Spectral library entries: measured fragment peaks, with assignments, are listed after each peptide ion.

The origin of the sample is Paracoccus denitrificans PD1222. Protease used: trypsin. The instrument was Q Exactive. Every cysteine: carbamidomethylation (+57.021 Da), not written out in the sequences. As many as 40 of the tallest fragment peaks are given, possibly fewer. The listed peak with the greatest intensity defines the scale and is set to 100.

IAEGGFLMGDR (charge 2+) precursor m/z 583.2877
86.097 100 Imm-L/I
102.056 9 Imm-E
110.072 6
120.081 28 Imm-F
129.103 7
131.082 6
136.076 53
155.082 12
157.134 41 a2
159.077 7
173.093 6 internal AE-CO
175.119 26 y1
185.129 41 b2
197.128 6
201.088 6 internal AE
215.139 15
246.156 6
249.160 11
306.160 4
322.139 14
345.156 5
347.168 12 y3
359.241 5
373.151 5
461.707 9
478.207 16 y4
591.295 12 y5
621.267 8
660.368 15
731.405 32
738.360 4 y6
768.334 4
795.379 7 y7
825.354 11
844.487 10
852.404 28 y8
922.408 9
963.430 4 y9-H2O
981.447 29 y9
1052.485 18 y10
Conf.: firm

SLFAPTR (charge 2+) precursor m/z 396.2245
60.045 5 a1
66.717 2
66.721 2
70.066 7 Imm-P
72.082 6
74.061 3 Imm-T
84.045 2
84.082 4
86.097 34 Imm-L/I
87.056 6
101.072 2
102.056 2
120.081 42 Imm-F
128.107 2
129.103 6
130.086 2
131.082 13
147.113 3
159.077 5
173.129 100 a2
175.119 11 y1
187.114 6
187.144 9
191.118 8 internal FA-CO
201.124 22 b2
219.113 5 internal FA
233.165 2
244.166 4
246.156 1
249.124 2
277.119 2
348.193 2 b3
356.193 7 y3-NH3
359.241 6
373.220 22 y3
444.257 18 y4
488.283 6
531.280 2
591.326 46 y5
635.352 8
Conf.: firm

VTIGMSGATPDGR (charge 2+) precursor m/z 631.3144
87.101 5
104.053 24 Imm-M
128.107 11
171.113 8 internal IG
173.129 36 a2
175.119 4 y1
183.113 24 b2-H2O
187.144 26 internal TI-CO
189.070 5 internal GM
201.124 46 b2
215.139 10 internal TI
219.079 4 internal MS
232.141 67 y2
239.140 5
257.131 4
272.160 16 internal TIG
276.103 5 internal GMS
296.197 18 b3-H2O
302.153 4 internal IGM
327.204 4
353.218 4 b4-H2O
371.175 8
371.229 15 b4
389.187 6 internal IGMS
426.272 8
427.196 7 y4-NH3
444.221 29 y4
446.205 4 y9++
465.709 4 y10-H2O++
484.259 4 b5-H2O
545.269 19 y5
616.305 14 y6
673.327 55 y7
742.347 4 y8-H2O
760.359 95 y8
891.400 29 y9
930.405 6 y10-H2O
948.421 100 y10
1061.507 26 y11
1162.547 4 y12
Conf.: firm